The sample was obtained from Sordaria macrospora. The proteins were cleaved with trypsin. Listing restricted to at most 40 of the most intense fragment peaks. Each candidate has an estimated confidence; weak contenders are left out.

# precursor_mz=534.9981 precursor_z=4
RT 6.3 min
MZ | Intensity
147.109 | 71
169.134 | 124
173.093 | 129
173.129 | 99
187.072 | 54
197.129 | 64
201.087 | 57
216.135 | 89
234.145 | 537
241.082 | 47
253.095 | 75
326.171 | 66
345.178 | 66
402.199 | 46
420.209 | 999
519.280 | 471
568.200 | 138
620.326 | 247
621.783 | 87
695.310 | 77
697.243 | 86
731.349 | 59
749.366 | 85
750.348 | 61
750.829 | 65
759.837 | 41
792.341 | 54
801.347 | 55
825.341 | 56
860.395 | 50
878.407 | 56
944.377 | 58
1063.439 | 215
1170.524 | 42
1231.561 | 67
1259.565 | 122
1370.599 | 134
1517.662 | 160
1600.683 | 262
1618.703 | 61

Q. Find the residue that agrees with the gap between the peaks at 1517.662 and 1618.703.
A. The spacing of 101.041 matches threonine (T), whose residue mass is 101.048.

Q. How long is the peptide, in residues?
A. 19 residues.

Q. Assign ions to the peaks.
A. PV-CO internal = 169.134; a2 = 173.093; GE internal = 187.072; PV internal = 197.129; b2 = 201.087; y2-H2O = 216.135; y2 = 234.145; DH internal = 253.095; PVE internal = 326.171; y3-H2O = 345.178; y4-H2O = 402.199; y4 = 420.209; y5 = 519.280; b5 = 568.200; y6 = 620.326; b11-NH3^2+ = 621.783; b6 = 697.243; y7-H2O = 731.349; y7 = 749.366; b14-NH3^2+ = 801.347; b7 = 825.341; y8-H2O = 860.395; y8 = 878.407; b8-H2O = 944.377; b9 = 1063.439; b11 = 1259.565; b12-H2O = 1370.599; b13 = 1517.662; b14-H2O = 1600.683; b14 = 1618.703

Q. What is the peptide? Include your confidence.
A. AEDHDEKHTPVEETVGESK
Assignment confidence: very strong

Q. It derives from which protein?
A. Uncharacterized protein (SMACR_03978, A0A8S9A0S3), residues 863 to 881.

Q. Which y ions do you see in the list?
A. y2, y4, y5, y6, y7 and y8.